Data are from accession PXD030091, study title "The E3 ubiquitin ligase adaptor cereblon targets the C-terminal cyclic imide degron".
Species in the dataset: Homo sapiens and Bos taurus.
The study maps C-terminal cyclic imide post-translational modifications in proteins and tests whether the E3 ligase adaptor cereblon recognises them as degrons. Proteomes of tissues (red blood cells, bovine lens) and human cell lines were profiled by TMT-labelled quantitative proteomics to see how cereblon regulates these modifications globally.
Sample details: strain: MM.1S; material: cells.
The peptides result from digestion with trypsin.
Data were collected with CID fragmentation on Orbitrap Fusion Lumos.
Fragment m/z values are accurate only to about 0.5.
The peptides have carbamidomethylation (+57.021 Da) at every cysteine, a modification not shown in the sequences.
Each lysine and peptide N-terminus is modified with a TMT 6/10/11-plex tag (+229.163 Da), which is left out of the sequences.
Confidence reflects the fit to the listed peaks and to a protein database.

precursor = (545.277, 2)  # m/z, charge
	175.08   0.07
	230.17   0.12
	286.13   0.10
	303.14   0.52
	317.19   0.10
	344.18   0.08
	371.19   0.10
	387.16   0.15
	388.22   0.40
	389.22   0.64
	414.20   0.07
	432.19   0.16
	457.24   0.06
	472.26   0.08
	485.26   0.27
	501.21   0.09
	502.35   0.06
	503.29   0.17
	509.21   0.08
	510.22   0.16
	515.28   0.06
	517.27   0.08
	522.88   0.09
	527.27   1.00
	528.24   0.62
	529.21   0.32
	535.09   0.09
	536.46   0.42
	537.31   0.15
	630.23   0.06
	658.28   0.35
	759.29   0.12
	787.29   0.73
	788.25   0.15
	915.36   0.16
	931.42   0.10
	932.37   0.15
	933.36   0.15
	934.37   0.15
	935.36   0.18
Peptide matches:
1. NQGEEQR	0.99
Modified residues: only the fixed ones
Chemical formula: C40[13C]4H73N14[15N]O17
Calculated monoisotopic mass: 1088.5413 Da
Backbone bonds with an ion: 5 of 6
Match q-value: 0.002
Protein: Deoxyribonuclease-2-alpha (DNASE2, O00115)
Location: 315-321
Observed mass: 1088.539 Da
Residues the ladder does not order: G3-E4
Assignments: 175.08 = y1; 286.13 = y2-NH3; 303.14 = y2; 344.18 = b1; 414.20 = y3-H2O; 432.19 = y3; 472.26 = b2; 501.21 = a3; 536.46 = precursor-H2O^2; 630.23 = a4; 658.28 = b4; 759.29 = a5; 787.29 = b5; 788.25 = b5 isotope; 915.36 = b6